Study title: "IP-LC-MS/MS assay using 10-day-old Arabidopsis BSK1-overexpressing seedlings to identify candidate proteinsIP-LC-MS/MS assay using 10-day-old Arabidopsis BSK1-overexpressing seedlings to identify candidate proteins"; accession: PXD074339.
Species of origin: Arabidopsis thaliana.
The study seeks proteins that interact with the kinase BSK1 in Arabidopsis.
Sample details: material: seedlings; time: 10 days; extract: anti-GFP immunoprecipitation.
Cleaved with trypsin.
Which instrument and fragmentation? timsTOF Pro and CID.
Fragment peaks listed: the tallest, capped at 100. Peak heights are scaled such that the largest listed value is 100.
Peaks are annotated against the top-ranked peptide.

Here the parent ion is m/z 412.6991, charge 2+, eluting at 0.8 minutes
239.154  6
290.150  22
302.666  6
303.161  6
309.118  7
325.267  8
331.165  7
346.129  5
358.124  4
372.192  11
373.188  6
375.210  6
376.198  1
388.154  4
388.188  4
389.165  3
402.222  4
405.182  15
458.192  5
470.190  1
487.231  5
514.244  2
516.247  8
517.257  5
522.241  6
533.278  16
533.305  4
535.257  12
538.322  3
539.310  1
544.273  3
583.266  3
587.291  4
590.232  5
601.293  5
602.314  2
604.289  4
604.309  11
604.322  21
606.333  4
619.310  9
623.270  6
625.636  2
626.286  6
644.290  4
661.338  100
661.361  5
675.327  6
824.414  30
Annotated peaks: y2+ +DR 290.15; y3+ +D 405.18; y4+ +K 533.28; y5+ +A 604.31; y5++ 302.67; y6+ +G 661.34; y6++ 331.17; b5+ 535.26; y3-NH3+ 388.15; y4-NH3+ 516.25; y5-NH3+ 587.29; y6-NH3+ 644.29; b4-H2O+ 402.22; b5-H2O+ 517.26; int. GAKD 372.19
Ranking:
#1 YGAKDDR (prob. 90%)
Mods: none | Error: +1.5 ppm | Bonds covered: 5 of 6 | Residues the ladder does not order: D6-R7